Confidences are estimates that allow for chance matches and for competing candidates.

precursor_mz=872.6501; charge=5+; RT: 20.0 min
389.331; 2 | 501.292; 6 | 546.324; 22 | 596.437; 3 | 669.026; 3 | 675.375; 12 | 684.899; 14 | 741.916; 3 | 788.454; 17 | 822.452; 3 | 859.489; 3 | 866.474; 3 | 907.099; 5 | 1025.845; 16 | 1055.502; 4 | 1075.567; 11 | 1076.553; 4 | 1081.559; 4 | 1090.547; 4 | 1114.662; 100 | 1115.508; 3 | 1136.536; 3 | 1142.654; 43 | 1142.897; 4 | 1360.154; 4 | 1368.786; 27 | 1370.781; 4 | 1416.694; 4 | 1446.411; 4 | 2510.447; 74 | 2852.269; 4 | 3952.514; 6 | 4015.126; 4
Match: KVGIFNYITQFVNIHQEEEDENALKNPLSEALEGLTQK
Assignment confidence: 0.60
Labelled peaks: 546.324 (y(5)) | 675.375 (y(6)) | 788.454 (y(7)) | 859.489 (y(8)) | 1075.567 (y(10)) | 822.452 (b(7)) | 1360.154 (b(23)^2) | 907.099 (b(23)^3) | 1416.694 (b(24)^2) | 1090.547 (parent^4) | 1076.553 (y(10)+i)

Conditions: For digestion, trypsin was used.